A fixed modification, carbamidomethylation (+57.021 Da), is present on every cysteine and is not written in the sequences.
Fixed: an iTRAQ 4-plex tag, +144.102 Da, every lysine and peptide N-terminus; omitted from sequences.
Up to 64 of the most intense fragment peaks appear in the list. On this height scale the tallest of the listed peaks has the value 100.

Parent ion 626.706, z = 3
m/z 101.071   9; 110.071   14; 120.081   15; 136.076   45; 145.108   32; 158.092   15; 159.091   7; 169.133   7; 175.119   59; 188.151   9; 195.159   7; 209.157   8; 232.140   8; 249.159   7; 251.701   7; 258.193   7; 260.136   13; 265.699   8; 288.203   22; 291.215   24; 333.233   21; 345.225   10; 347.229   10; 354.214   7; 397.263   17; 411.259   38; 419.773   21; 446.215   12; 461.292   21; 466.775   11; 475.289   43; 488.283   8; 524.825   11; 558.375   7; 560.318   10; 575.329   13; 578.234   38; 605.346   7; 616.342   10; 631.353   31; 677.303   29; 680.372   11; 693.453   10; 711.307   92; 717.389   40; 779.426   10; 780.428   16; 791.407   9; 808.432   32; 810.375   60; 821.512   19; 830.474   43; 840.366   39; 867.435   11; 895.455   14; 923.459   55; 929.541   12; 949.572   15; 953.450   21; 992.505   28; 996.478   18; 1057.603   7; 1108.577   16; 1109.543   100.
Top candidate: KLYQQVLTQAELR, probability 99%
Theoretical neutral mass: 1877.0978 Da; Matched intensity: 35%; Backbone bonds with an ion: 11 of 12; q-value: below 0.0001; Source protein: Spectrin beta chain, erythrocytic (Sptb, P15508); Residues: 820-832; Organism: Mus musculus; Observed mass: 1877.096 Da; Residues whose order the peaks leave open: A10-E11
Fragment annotation:
m/z 101.071   9 (imm(Q)); 110.071   14 (n/a); 120.081   15 (n/a); 136.076   45 (imm(Y)); 145.108   32 (whole tag); 158.092   15 (y1-17); 159.091   7 (n/a); 169.133   7 (n/a); 175.119   59 (y1); 188.151   9 (n/a); 195.159   7 (n/a); 209.157   8 (b1^2); 232.140   8 (n/a); 249.159   7 (n/a); 251.701   7 (n/a); 258.193   7 (n/a); 260.136   13 (n/a); 265.699   8 (b2^2); 288.203   22 (y2); 291.215   24 (n/a); 333.233   21 (n/a); 345.225   10 (n/a); 347.229   10 (b3^2); 354.214   7 (n/a); 397.263   17 (n/a); 411.259   38 (b4^2); 419.773   21 (n/a); 446.215   12 (n/a); 461.292   21 (n/a); 466.775   11 (b5-17^2); 475.289   43 (b5^2); 488.283   8 (y4); 524.825   11 (b6^2); 558.375   7 (n/a); 560.318   10 (n/a); 575.329   13 (n/a); 578.234   38 (n/a); 605.346   7 (n/a); 616.342   10 (y5); 631.353   31 (n/a); 677.303   29 (n/a); 680.372   11 (n/a); 693.453   10 (b3); 711.307   92 (n/a); 717.389   40 (y6); 779.426   10 (n/a); 780.428   16 (n/a); 791.407   9 (n/a); 808.432   32 (n/a); 810.375   60 (n/a); 821.512   19 (b4); 830.474   43 (y7); 840.366   39 (n/a); 867.435   11 (n/a); 895.455   14 (n/a); 923.459   55 (n/a); 929.541   12 (y8); 949.572   15 (b5); 953.450   21 (n/a); 992.505   28 (n/a); 996.478   18 (n/a); 1057.603   7 (y9); 1108.577   16 (n/a); 1109.543   100 (n/a).

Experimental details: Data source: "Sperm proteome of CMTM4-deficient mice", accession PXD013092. The sample comes from Mus musculus. The sample: material: sperm; itraq mix: Cmtm4 knockout and wild type. Cleavage enzyme: trypsin. Instrument used: Q Exactive.